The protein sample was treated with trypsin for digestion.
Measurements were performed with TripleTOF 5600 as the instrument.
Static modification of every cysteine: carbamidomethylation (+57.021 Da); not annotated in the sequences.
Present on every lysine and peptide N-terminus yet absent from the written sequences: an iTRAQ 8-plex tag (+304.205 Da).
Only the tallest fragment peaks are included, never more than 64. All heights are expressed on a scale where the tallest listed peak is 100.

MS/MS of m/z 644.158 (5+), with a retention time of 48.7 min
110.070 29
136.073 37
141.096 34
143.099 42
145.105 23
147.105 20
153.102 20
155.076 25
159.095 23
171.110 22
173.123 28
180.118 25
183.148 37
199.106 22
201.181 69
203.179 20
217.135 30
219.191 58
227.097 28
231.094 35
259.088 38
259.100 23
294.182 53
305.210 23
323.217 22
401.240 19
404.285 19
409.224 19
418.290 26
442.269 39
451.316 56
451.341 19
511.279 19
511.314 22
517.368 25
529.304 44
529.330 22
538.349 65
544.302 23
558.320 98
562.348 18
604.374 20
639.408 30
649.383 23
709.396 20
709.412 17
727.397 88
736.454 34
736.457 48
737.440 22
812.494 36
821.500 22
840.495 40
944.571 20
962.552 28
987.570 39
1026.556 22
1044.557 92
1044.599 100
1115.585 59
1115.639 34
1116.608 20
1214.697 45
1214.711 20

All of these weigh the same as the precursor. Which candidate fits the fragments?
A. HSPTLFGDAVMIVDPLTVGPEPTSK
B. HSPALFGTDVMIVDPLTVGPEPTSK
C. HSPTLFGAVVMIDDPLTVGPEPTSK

Answer: C
Matched b and y ions by option: 12 for A, 8 for B and 14 for C.

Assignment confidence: 0.99
Annotated peaks:
mz,ion
451.316,y1
538.349,y2
639.408,y3
736.454,y4
962.552,y6
1115.585,y19++
442.269,b1
529.304,b2
727.397,b4
840.495,b5
987.570,b6
1044.599,b7
1115.639,b8
558.320,b8++
1214.697,b9
709.396,b4-H2O
1026.556,b7-H2O
812.494,a5
110.070,imm H